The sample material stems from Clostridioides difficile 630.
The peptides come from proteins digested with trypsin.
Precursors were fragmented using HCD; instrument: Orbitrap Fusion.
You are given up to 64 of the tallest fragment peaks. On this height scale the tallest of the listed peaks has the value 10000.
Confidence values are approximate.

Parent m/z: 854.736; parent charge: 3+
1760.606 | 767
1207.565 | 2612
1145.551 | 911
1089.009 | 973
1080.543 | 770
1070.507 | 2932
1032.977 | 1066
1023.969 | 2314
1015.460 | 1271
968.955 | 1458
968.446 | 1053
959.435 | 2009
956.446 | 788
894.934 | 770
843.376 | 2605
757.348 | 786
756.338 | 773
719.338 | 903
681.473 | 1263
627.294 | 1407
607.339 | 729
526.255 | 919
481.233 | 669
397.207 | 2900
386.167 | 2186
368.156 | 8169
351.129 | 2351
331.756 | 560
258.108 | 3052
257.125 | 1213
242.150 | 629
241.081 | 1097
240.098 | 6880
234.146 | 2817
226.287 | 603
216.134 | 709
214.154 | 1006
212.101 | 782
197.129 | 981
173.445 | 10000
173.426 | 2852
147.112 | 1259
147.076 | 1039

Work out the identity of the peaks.
147.112	y1 +K
234.146	y2 +S
397.207	y3 +Y
526.255	y4 +E
627.294	y5 +T
843.376	y7 +SE
956.446	y8 +I
1070.507	y9 +N
1207.565	y10 +H
1089.009	y18^2
258.108	b2 +EQ
386.167	b3 +Q
756.338	b6 +IQE
968.446	b16^2
216.134	y2-18
1023.969	y17-17^2
240.098	b2-18
241.081	b2-17
368.156	b3-18
481.233	b4-18
894.934	b15-18^2
959.435	b16-18^2
214.154	int. QI-28
242.150	int. QI
257.125	int. QQ
968.955	b16^2 13C

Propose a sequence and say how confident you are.
1. EQQIQEEDLNKHNISETEYSK: 0.99

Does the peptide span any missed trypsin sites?
It contains 1, located after K11.

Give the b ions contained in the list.
b2, b3, b6 and b16.